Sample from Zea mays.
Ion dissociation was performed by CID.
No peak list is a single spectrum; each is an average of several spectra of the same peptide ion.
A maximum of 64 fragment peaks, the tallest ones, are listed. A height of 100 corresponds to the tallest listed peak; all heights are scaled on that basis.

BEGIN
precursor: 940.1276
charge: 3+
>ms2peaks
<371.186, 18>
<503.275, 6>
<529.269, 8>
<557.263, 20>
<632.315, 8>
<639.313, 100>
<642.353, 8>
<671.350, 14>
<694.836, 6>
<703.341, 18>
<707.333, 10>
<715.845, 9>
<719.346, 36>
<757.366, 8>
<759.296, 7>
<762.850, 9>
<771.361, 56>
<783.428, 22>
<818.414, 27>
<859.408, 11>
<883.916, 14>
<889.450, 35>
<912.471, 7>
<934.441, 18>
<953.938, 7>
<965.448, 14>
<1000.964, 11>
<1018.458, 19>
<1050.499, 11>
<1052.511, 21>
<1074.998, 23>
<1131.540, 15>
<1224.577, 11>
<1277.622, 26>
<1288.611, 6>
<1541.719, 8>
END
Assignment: LEQWLIENHSYQPQYAVSELNEK (very high)
Modifications: none; Calculated monoisotopic mass: 2817.3610 Da; Order taken from the database: L1-E2, N8-Y11, P13-Q14, L20-K23
Peak annotations: 371.19 is b3, 503.28 is y4, 529.27 is a4, 557.26 is b4, 632.32 is y5, 639.31 is y11²⁺, 703.34 is y12²⁺, 707.33 is b11²⁺, 719.35 is y6, 762.85 is b12-NH3²⁺, 771.36 is b12²⁺, 783.43 is b6, 818.41 is y7, 859.41 is y21³⁺, 883.92 is b14²⁺, 889.45 is y8, 912.47 is b7, 934.44 is prec-NH3³⁺, 953.94 is y16²⁺, 965.45 is b15²⁺, 1000.96 is b16²⁺, 1018.46 is y17²⁺, 1050.50 is b17²⁺, 1052.51 is y9, 1075.00 is y18²⁺, 1131.54 is y19²⁺, 1224.58 is y20²⁺, 1277.62 is y11, 1288.61 is y21²⁺, 1541.72 is b12